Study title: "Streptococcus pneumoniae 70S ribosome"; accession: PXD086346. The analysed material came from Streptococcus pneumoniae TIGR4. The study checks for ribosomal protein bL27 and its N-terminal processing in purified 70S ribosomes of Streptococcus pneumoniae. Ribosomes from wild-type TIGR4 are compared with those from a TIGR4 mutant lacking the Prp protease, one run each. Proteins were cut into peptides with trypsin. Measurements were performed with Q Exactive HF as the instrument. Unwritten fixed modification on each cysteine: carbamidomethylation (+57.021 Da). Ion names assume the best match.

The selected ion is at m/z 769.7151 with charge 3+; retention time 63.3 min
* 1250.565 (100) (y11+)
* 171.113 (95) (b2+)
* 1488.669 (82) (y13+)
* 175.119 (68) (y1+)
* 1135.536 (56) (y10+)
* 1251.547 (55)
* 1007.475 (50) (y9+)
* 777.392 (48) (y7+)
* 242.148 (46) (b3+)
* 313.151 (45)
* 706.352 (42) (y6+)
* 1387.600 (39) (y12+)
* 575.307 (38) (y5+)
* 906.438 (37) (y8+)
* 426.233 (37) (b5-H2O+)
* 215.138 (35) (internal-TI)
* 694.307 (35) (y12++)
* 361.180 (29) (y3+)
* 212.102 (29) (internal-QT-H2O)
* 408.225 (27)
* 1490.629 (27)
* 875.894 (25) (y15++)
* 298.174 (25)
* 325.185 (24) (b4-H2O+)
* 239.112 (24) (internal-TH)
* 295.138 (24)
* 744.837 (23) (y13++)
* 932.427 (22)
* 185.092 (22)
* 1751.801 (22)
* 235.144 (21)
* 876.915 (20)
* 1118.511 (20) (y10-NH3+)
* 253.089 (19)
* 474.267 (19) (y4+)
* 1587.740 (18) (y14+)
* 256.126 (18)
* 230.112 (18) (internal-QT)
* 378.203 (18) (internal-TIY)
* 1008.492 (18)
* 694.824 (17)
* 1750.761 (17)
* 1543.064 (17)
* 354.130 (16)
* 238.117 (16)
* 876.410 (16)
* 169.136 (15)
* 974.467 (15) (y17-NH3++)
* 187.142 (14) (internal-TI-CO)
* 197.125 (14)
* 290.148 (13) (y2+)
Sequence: IGATTIYVTHDQTEAMTLADR
Confidence: firm
Not ruled out: none in contention
Elemental formula: C98H159N27O35S
Calculated mass: 2306.1213 Da
Explained intensity: 69%
Cleavages seen: 17 of 20
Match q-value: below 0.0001
From protein: Sugar ABC transporter, ATP-binding protein (msmK, A0A0H2UQW6)
Residues: 185-205
Species: Streptococcus pneumoniae
Precursor neutral mass: 2306.123 Da
Residues whose order the peaks leave open: I1-G2, T4-I6